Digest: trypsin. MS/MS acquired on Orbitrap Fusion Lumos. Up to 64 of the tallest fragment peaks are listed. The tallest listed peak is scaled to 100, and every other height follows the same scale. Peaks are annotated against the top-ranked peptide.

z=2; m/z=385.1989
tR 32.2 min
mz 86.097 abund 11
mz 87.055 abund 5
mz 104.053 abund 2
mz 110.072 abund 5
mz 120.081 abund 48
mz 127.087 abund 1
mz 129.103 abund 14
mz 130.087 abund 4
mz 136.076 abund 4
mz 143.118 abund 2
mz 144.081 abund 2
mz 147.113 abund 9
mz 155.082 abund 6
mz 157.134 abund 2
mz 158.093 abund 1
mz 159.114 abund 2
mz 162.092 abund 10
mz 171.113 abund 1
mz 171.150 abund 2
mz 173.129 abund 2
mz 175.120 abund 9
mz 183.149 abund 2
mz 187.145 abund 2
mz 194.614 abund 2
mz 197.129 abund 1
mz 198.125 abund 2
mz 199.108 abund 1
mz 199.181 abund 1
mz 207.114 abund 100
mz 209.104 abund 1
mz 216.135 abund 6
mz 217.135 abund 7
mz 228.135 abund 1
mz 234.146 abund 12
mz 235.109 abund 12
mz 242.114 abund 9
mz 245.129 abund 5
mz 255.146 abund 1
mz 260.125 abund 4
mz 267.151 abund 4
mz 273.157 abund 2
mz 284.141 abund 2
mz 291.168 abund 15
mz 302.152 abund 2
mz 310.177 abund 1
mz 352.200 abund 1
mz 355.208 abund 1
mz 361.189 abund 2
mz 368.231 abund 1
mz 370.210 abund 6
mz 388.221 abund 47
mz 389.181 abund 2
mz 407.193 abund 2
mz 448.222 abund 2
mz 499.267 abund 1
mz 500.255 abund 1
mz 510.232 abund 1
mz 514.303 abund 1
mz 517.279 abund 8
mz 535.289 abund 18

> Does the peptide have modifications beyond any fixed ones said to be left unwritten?
None to report.

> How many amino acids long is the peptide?
The peptide has 7 residues.

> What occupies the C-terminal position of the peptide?
Lysine, written K.

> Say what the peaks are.
y1 147.113; y2 234.146; y3 291.168; y4 388.221; y4^2 194.614; y5 535.289; b2 235.109; y1-H2O 129.103; y1-NH3 130.087; y2-H2O 216.135; y3-H2O 273.157; y4-H2O 370.210; y5-H2O 517.279; a2 207.114; int. PG-CO 127.087; int. PG 155.082; int. FP-CO 217.135; int. PGS 242.114; int. FP 245.129; int. FPG 302.152; int. FPGS 389.181; imm. F 120.081

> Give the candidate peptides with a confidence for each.
SFFPGSK
Chance of being right: 98%

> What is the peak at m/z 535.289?
mz=535.289; ion=y5; description=the last 5 residues (FPGSK), charge 1+

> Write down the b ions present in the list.
b2.

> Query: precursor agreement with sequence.
Calc. m/z 385.1976, error +3.4 ppm.

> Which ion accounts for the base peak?
m/z 207.114: a2, the first 2 residues (SF), charge 1+, minus CO.